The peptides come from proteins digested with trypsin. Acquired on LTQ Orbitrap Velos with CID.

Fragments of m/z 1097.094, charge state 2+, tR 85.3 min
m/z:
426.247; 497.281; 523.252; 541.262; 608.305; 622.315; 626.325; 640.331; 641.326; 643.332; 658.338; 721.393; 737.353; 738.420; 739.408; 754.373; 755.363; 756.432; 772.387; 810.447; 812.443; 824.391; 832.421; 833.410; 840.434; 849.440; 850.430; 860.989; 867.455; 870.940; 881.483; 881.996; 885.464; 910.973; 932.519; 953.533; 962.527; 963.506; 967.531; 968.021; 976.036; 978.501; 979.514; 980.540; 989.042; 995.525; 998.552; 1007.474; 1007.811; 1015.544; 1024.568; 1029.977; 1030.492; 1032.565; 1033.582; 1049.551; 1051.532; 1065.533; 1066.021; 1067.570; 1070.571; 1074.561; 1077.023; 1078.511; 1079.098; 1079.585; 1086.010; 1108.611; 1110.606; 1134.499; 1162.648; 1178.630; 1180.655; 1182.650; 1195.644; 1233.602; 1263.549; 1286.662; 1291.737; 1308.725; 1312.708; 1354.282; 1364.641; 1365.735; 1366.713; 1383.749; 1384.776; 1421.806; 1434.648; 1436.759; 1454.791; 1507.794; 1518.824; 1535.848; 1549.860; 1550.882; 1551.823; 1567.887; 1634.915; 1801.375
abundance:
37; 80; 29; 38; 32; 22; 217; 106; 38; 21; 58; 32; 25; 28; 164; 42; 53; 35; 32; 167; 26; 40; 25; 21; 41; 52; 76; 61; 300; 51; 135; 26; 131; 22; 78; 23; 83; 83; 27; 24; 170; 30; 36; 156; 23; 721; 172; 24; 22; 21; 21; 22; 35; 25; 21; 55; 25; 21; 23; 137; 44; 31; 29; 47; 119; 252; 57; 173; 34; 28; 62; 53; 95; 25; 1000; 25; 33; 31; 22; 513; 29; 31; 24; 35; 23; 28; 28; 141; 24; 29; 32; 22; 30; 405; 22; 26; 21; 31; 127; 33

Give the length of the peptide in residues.
A total of 21 residues.

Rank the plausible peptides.
EISTQVNLLSINAAIEAAHAK
Confidence: 0.99

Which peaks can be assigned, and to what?
| m/z | ion |
|---|---|
| 426.247 | y4 |
| 497.281 | y5 |
| 626.325 | y6 |
| 739.408 | y7 |
| 810.447 | y8 |
| 881.483 | y9 |
| 995.525 | y10 |
| 1108.611 | y11 |
| 1195.644 | y12 |
| 1308.725 | y13 |
| 1421.806 | y14 |
| 1535.848 | y15 |
| 1634.915 | y16 |
| 881.996 | y17²⁺ |
| 932.519 | y18²⁺ |
| 976.036 | y19²⁺ |
| 1032.565 | y20²⁺ |
| 658.338 | b6 |
| 772.387 | b7 |
| 885.464 | b8 |
| 998.552 | b9 |
| 1312.708 | b12 |
| 1383.749 | b13 |
| 1454.791 | b14 |
| 1567.887 | b15 |
| 608.305 | y6-H2O |
| 721.393 | y7-H2O |
| 978.501 | y10-NH3 |
| 1178.630 | y12-NH3 |
| 1518.824 | y15-NH3 |
| 967.531 | y19-NH3²⁺ |
| 541.262 | b5-H2O |
| 640.331 | b6-H2O |
| 754.373 | b7-H2O |
| 755.363 | b7-NH3 |
| 867.455 | b8-H2O |
| 980.540 | b9-H2O |
| 1067.570 | b10-H2O |
| 1180.655 | b11-H2O |
| 1365.735 | b13-H2O |
| 1366.713 | b13-NH3 |
| 1436.759 | b14-H2O |
| 1549.860 | b15-H2O |
| 979.514 | b19-H2O²⁺ |
| 1015.544 | b20-NH3²⁺ |

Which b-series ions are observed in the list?
b6, b7, b8, b9, b12, b13, b14 and b15.

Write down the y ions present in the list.
y4, y5, y6, y7, y8, y9, y10, y11, y12, y13, y14, y15, y16, y17, y18, y19 and y20.